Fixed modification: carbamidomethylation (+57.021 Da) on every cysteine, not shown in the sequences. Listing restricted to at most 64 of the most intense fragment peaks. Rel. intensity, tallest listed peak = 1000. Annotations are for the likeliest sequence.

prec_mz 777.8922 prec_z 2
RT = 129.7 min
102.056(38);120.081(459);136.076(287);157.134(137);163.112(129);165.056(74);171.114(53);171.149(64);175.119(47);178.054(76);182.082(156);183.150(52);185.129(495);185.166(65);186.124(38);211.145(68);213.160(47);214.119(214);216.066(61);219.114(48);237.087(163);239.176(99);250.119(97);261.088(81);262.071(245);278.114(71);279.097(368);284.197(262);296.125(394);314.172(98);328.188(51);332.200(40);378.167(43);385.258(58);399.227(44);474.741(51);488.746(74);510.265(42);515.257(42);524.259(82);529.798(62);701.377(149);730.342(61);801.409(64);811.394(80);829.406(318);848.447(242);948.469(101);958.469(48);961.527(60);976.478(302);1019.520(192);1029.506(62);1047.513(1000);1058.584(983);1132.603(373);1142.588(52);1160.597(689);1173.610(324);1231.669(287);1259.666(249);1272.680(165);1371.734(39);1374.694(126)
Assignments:
- 102.056: a(1)
- 120.081: F immonium
- 136.076: Y immonium
- 157.134: internal AL-CO
- 182.082: y(1)
- 185.129: internal AL
- 185.166: internal LV-CO
- 186.124: internal VN-CO
- 213.160: internal LV
- 214.119: internal VN
- 219.114: internal FA
- 278.114: y(2)-H2O
- 279.097: y(2)-NH3
- 284.197: internal ALV
- 296.125: y(2)
- 332.200: internal FAL
- 378.167: y(3)-NH3
- 488.746: b(8)++
- 515.257: b(9)-H2O++
- 524.259: b(9)++
- 730.342: b(6)
- 801.409: a(7)
- 811.394: b(7)-H2O
- 829.406: b(7)
- 958.469: b(8)-H2O
- 976.478: b(8)
- 1019.520: a(9)
- 1029.506: b(9)-H2O
- 1047.513: b(9)
- 1132.603: a(10)
- 1142.588: b(10)-H2O
- 1160.597: b(10)
- 1231.669: a(11)
- 1259.666: b(11)
Leading candidate: ELDRDTVFALVNY
ID confidence: 99%
Lower-ranked matches: n/a
Calculated monoisotopic mass: 1553.7726 Da
Precursor mass error: -1.8 ppm
Matched intensity: 65%
Bond coverage: 7 of 12
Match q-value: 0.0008
Source protein: Alpha-1-antitrypsin (SERPINA1, P01009)
Organism: Homo sapiens
Specificity: one end was not made by the enzyme
Stretches of unproven order: E1-T6

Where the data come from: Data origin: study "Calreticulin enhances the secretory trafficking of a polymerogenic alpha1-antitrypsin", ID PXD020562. The biological material was derived from Homo sapiens. Recorded for this sample: strain: Huh7.5; material: hepatoma cells; treatment: transfected with eYFP-ATZ; extract: GFP-Trap pull-down of eYFP-ATZ. For digestion, trypsin was used. The data were collected using HCD fragmentation.